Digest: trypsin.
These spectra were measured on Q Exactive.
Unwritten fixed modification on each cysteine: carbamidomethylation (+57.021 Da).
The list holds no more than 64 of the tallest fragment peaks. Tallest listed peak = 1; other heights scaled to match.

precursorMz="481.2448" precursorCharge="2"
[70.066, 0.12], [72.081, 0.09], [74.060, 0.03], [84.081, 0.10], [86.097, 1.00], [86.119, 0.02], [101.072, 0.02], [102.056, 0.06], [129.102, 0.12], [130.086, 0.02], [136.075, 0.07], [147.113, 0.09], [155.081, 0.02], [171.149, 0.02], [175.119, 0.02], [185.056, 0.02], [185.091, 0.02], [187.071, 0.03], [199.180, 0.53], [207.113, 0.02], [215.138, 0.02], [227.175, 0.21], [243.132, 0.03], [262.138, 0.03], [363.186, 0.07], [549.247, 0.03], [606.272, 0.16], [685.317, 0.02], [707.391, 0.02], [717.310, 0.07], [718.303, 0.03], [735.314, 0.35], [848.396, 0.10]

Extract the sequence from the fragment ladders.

Precursor m/z = 481.2448, charge = 2+, neutral mass = 960.475 Da.

The y series goes from the C-terminus, and its starting value is water plus a proton (19.018):
y1 147.113: +128.095 = K
y2 262.138: +115.025 = D
y3 363.186: +101.048 = T
y(n) 549.247: +186.061 = possibly W, or A + D, or E + G
y(n) 606.272: +57.025 = G
y(n) 735.314: +129.042 = E
y(n) 848.396: +113.082 = L/I
Subtract the last y ion from the whole peptide (MH+): 113.09 = L/I

From these steps alone: LLEG<186.061>TDK. Leu and Ile weigh the same, so both are written L.

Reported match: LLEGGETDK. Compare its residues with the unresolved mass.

186.061 = GE (calculated 186.064)
Total: 960.476 Da calculated, 960.475 Da from the precursor.

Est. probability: 99%
Fragment ions:
* 74.060 = immonium T
* 84.081 = immonium K-NH3
* 86.097 = immonium L/I
* 102.056 = immonium E
* 129.102 = y1-H2O
* 130.086 = y1-NH3
* 147.113 = y1
* 187.071 = internal EG
* 199.180 = a2
* 215.138 = internal LE-CO
* 227.175 = b2
* 243.132 = internal LE
* 262.138 = y2
* 363.186 = y3
* 549.247 = y5
* 606.272 = y6
* 717.310 = y7-H2O
* 735.314 = y7
* 848.396 = y8